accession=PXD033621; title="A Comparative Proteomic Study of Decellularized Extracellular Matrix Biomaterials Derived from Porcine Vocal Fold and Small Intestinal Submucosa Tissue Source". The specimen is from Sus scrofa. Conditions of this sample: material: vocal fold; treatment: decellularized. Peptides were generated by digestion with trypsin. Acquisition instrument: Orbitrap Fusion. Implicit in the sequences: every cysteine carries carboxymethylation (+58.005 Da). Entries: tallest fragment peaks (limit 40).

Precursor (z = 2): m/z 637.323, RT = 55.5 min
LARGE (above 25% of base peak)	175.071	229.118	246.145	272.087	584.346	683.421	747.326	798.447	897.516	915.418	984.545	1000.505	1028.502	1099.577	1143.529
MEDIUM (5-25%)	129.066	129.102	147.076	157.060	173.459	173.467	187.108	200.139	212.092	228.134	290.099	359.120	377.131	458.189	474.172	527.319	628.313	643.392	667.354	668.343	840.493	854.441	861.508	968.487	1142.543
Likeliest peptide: SSDSVDRPALNL - very high
Chemical formula: C52H88N16O21; Calculated monoisotopic mass: 1272.6310 Da; Bonds covered: 9 of 11; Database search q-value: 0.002; Observed mass: 1272.631 Da
Annotation:
| m/z | ion |
|---|---|
| 147.076 | a2+ |
| 157.060 | b2-H2O+ |
| 175.071 | b2+ |
| 187.108 | internal-SV |
| 228.134 | y2-H2O+ |
| 229.118 | y2-NH3+ |
| 246.145 | y2+ |
| 272.087 | b3-H2O+ |
| 290.099 | b3+ |
| 359.120 | b4-H2O+ |
| 377.131 | b4+ |
| 458.189 | b5-H2O+ |
| 527.319 | y5+ |
| 628.313 | prec-H2O++ |
| 683.421 | y6+ |
| 747.326 | b7+ |
| 798.447 | y7+ |
| 897.516 | y8+ |
| 915.418 | b9+ |
| 984.545 | y9+ |
| 1000.505 | a10+ |
| 1028.502 | b10+ |
| 1099.577 | y10+ |
| 1142.543 | b11+ |